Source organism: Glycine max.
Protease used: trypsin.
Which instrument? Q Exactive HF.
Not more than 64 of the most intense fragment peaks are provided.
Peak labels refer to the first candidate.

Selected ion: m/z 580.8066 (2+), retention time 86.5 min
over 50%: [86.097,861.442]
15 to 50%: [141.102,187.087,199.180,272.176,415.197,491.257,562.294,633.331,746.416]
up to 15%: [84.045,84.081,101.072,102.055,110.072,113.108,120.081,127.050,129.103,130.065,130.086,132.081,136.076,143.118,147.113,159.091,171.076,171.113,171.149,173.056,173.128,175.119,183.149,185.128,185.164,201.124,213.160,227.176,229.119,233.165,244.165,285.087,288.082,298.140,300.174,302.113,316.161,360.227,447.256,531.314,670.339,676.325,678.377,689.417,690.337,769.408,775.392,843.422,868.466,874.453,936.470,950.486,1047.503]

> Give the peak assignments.
y1 175.119, y5 491.257, y6 562.294, y7 633.331, y8 746.416, y9 861.442, b2 300.174, b3 415.197, y3-NH3 316.161, a2 272.176, int(LA) 185.128, int(DL-CO) 201.124, int(DL) 229.119, int(WD) 302.113, immonium L/I 86.097, immonium W 159.091

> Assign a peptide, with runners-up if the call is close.
LWDLAAGTSAR (almost certain)
Probably mixed in: KDSPLEVVVVNDSGGVK (3+), giving y1 147.113, y4 360.227, y5 447.256, b6 670.339, y7 676.325, b7 769.408, y8 775.392